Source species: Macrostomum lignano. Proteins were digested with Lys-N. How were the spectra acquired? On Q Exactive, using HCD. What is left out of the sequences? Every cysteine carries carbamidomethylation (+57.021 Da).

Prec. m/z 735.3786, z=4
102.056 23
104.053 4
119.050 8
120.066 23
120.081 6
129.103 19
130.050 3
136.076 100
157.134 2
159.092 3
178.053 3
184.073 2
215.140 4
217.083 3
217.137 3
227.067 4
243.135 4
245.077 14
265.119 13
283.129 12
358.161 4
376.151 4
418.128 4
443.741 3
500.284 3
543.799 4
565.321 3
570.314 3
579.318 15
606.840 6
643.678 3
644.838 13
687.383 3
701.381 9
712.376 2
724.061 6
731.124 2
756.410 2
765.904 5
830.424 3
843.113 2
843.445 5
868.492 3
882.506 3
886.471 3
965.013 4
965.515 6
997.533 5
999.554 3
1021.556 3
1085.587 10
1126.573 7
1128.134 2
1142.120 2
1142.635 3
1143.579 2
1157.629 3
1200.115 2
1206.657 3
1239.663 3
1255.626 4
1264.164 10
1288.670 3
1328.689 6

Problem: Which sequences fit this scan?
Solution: KLSNRTGELSAMLEELRLQLEDEYT
Match probability: 0.99
Could also be: none

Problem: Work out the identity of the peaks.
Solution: 102.056: y1-18, 104.053: imm. M, 120.066: y1, 136.076: imm. Y, 215.140: internal EL-28, 217.083: internal ED-28, 227.067: internal ED-18, 243.135: internal EL, 245.077: internal ED, 265.119: y2-18, 283.129: y2, 358.161: internal LED, 443.741: b8^2, 500.284: b9^2, 543.799: b10^2, 570.314: b11-18^2, 579.318: b11^2, 643.678: b17^3, 644.838: b12^2, 701.381: b13^2, 724.061: b19^3, 731.124: precursor-17^4, 765.904: b14^2, 830.424: b15^2, 843.113: b22^3, 843.445: b22^3 13C, 886.471: b8, 965.013: b17^2, 965.515: b17^2 13C, 999.554: b9, 1021.556: b18^2, 1085.587: b19^2, 1142.120: b20^2, 1157.629: b11, 1206.657: b21^2, 1264.164: b22^2, 1288.670: b12, 1328.689: b23^2

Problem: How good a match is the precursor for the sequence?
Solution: Calculation gives m/z 735.3761, hence an error of +3.4 ppm.

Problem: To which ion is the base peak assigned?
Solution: m/z 136.076 represents imm. Y, namely the immonium ion of tyrosine.

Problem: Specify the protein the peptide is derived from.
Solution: Paramyosin (A0A1I8I3Y4), residues 1536 to 1560 (not unique: other genes encoding it, 2).

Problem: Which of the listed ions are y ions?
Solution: y1 and y2.